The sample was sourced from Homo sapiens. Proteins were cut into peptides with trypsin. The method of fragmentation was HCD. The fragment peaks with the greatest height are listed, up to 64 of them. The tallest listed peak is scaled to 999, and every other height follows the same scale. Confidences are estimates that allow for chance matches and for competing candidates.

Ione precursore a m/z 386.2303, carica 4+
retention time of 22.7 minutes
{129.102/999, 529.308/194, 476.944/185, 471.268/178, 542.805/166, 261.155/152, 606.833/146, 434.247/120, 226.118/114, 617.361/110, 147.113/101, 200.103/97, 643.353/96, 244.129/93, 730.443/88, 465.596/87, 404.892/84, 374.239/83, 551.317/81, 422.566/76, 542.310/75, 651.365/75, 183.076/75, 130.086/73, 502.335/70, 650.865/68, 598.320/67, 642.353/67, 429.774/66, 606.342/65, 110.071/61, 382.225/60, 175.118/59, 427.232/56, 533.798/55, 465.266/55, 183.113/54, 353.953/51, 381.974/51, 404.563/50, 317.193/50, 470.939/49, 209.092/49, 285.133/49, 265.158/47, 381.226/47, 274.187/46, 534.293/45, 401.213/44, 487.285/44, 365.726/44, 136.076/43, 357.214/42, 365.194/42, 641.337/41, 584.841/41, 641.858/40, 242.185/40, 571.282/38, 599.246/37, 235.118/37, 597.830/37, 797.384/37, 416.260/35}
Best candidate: LKAQQDKLDKINK (confidence 99%)
Elemental formula: C67H120N20O21
Calculated mass: 1540.8937 Da
Error: -1.0 ppm
Intensity explained: 59%
Backbone bonds with an ion: 11 of 12
Matched peaks:
129.102 y1-H2O
130.086 y1-NH3
147.113 y1
242.185 b2
244.129 y2-NH3
261.155 y2
357.214 y3-NH3
365.726 y6++
374.239 y3
381.974 precursor-NH3++++
382.225 precursor-NH3++++ iso1
429.774 y7++
434.247 y11+++
476.944 y12+++
487.285 y8++
502.335 y4
542.310 y9-H2O++
542.805 y9-NH3++
551.317 y9++
584.841 b10++
606.342 y10-H2O++
606.833 y10-NH3++
617.361 y5
641.858 y11-H2O++
642.353 y11-NH3++
650.865 y11++
651.365 y11++ iso1
730.443 y6